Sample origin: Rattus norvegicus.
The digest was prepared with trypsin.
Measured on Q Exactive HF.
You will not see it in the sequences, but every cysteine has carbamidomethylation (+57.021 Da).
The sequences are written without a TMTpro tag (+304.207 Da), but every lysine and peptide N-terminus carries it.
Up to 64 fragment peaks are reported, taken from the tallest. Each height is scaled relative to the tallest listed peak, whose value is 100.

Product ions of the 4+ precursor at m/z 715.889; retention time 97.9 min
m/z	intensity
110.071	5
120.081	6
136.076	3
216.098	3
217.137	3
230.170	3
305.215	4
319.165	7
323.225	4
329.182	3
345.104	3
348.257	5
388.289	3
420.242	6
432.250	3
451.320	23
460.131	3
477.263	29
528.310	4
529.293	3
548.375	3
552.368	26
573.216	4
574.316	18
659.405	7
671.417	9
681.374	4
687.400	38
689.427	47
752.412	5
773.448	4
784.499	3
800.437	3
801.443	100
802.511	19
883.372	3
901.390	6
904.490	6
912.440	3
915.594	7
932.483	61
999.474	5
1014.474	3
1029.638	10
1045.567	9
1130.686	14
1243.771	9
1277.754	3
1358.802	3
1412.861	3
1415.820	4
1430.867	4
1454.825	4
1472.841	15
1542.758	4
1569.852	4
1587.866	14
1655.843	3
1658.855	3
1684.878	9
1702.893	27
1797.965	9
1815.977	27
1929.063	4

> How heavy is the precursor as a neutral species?
2859.527 Da, i.e. (m/z − 1.00728) × 4.

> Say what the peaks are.
y1 +K at 451.320; y2 +T at 552.368; y3 +H at 689.427; y4 +I at 802.511; y5 +L at 915.594; y6 +N at 1029.638; y7 +T at 1130.686; y8 +L at 1243.771; y9 +D at 1358.802; y10 +G at 1415.820; y11 +G at 1472.841; y12 +D at 1587.866; y13 +D at 1702.893; y14 +L at 1815.977; y15 +I at 1929.063; b1 +D at 420.242; b2 +G at 477.263; b3 +P at 574.316; b4 +L at 687.400; b5 +N at 801.443; b6 +M at 932.483; b7 +I at 1045.567; y3-H2O at 671.417; y4-H2O at 784.499; y11-H2O at 1454.825; y12-H2O at 1569.852; y13-H2O at 1684.878; y14-H2O at 1797.965; a4 at 659.405; a5 at 773.448; a6 at 904.490; internal TN at 216.098; internal LTN at 329.182; internal DDGG at 345.104; Imm-H at 110.071; intact tag at 305.215

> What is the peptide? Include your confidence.
DGPLNMILDDGGDLTNLIHTK
Assignment confidence: very high, 99%

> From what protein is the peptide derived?
Adenosylhomocysteinase (Ahcy, P10760), residues 122 to 142.

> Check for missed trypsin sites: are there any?
Zero missed sites.